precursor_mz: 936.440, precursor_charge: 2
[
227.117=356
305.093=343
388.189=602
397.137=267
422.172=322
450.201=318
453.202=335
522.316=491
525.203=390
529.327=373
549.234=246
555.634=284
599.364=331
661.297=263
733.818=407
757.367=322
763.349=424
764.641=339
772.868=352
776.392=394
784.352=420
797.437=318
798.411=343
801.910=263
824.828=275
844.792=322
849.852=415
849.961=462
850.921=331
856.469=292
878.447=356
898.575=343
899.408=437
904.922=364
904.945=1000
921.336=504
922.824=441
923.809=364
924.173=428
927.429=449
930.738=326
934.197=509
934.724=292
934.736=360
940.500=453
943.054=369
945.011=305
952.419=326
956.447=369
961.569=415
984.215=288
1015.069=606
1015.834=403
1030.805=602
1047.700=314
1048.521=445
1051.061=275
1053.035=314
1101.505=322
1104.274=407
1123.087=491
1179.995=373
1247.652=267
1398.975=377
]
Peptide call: [+42.0106]-MEFVM[+15.9949]KQALGGATKDMG
Estimated confidence: 85%
Close rivals: none in contention
Calculated mass: 1870.8627 Da | Intensity explained: 11% | Cleavages seen: 4 of 16 | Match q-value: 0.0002 | Organism: Mus musculus | Neutral mass: 1870.865 Da
Fragment assignments:
450.201	y4
1048.521	y11
549.234	b4
952.419	b7 +M[+15.9949]KQ
661.297	y7-H2O
776.392	y15-H2O++
422.172	a3
927.429	p-H2O++

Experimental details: The biological source of the sample is Mus musculus. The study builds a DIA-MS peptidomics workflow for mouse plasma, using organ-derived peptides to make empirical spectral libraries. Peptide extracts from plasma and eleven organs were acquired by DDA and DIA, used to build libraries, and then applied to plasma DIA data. Sample details: material: cerebellum; extract: endogenous peptide extract. Was there a digestion step? No, the peptides were measured without protease treatment. Spectra were acquired on timsTOF HT.